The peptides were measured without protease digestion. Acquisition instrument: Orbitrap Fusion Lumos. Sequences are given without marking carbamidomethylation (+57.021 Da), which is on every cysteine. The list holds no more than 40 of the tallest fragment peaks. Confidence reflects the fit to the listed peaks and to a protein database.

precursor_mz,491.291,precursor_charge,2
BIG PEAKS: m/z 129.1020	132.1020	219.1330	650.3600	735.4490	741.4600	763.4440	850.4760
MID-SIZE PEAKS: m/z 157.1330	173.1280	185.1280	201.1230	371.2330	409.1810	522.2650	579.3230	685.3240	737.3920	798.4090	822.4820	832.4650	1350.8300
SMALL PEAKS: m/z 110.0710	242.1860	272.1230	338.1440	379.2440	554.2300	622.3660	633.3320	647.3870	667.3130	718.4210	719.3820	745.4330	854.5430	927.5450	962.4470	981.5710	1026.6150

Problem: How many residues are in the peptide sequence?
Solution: 9 residues in total.

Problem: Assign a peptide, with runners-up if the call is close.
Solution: KLHAEAISL
Match confidence: 99%

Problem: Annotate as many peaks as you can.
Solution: 650.3600 = b6, 763.4440 = b7, 219.1330 = y2, 735.4490 = a7, 850.4760 = b8, 132.1020 = y1, 832.4650 = b8-H2O, 157.1330 = int AI-CO, 201.1230 = y2-H2O, 579.3230 = b5, 822.4820 = a8, 409.1810 = int HAEA, 185.1280 = int AI, 379.2440 = b3, 622.3660 = a6, 633.3320 = b6-NH3, 981.5710 = prec, 745.4330 = b7-H2O, 242.1860 = b2, 338.1440 = int HAE, 272.1230 = int AEA, 110.0710 = immonium H

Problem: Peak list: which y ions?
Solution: y1 and y2.

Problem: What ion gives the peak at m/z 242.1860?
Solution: m/z 242.1860 corresponds to b2, i.e. the first 2 residues (KL), charge 1+.

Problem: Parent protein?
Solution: Vacuolar protein sorting-associated protein 11 homolog (VPS11, Q9H270, Homo sapiens), residues 645 to 653.

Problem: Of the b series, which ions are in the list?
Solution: b2, b3, b5, b6, b7 and b8.